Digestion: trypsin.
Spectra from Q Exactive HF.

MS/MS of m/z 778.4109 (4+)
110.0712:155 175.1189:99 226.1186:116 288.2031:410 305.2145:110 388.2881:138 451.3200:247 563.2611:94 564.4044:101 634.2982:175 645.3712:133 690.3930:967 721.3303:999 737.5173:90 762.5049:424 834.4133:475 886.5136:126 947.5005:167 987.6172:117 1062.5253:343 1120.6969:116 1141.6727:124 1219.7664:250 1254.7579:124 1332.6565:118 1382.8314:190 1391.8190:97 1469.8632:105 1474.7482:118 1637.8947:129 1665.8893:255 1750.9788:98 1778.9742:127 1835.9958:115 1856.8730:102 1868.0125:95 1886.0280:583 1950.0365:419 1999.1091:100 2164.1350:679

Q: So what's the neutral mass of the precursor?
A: It is 3109.614 Da, since (m/z − 1.00728) × 4 gives that value.

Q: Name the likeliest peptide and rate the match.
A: C[Carbamidomethyl]PK[TMTpro]PVIAAIHGGC[Carbamidomethyl]IGGGVDLISAC[Carbamidomethyl]DIR - 99%

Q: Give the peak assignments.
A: 110.0712: imm. H, 175.1189: y1, 288.2031: y2, 305.2145: cleaved tag, 563.2611: y4, 634.2982: y5, 690.3930: b3, 721.3303: y6, 834.4133: y7, 886.5136: b5, 947.5005: y8, 1062.5253: y9, 1141.6727: b8, 1254.7579: b9, 1332.6565: y13, 1391.8190: b10, 1637.8947: a13, 1665.8893: b13, 1750.9788: a14, 1778.9742: b14, 1835.9958: b15, 1856.8730: y18, 1950.0365: b17, 2164.1350: b19

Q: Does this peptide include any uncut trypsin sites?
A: None.

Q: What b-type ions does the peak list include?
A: b3, b5, b8, b9, b10, b13, b14, b15, b17 and b19.